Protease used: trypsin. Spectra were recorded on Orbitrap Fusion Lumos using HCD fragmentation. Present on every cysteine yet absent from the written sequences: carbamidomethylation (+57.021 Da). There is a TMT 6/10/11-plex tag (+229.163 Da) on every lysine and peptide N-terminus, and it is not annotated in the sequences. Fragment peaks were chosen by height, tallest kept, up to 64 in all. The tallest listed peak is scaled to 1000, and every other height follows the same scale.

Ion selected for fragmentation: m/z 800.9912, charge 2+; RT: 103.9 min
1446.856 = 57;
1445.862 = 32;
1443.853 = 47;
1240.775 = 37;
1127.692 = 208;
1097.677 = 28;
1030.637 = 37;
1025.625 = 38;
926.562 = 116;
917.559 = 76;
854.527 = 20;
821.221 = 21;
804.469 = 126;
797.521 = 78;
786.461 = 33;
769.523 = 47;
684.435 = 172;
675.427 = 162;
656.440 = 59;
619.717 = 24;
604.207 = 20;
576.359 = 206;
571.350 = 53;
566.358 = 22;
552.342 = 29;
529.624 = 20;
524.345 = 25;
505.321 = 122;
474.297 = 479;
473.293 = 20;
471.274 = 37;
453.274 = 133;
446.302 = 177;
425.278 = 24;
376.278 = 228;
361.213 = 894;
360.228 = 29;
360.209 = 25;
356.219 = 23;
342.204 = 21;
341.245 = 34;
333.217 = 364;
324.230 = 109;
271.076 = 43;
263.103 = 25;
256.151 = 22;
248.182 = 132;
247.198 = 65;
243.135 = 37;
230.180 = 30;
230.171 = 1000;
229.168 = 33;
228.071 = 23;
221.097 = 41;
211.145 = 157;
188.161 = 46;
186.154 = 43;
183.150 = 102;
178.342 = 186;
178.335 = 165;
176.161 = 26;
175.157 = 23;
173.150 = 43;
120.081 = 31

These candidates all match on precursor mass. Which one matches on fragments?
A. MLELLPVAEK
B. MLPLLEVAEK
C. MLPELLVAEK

B
In terms of matched b and y ions, the counts are 10 for A, 16 for B and 12 for C.

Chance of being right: 99%
Assignments:
internal LP-CO 183.150
internal LP 211.145
whole tag 230.171
internal LE 243.135
internal LPL 324.230
a1 333.217
internal LEV 342.204
internal LLE 356.219
b1 361.213
y1 376.278
a2 446.302
internal PLLE 453.274
b2 474.297
y2 505.321
internal PLLEV 552.342
b3 571.350
y3 576.359
a4 656.440
y4 675.427
b4 684.435
a5 769.523
y5-H2O 786.461
b5 797.521
y5 804.469
y6 917.559
b6 926.562
b7 1025.625
y7 1030.637
y8 1127.692
y9 1240.775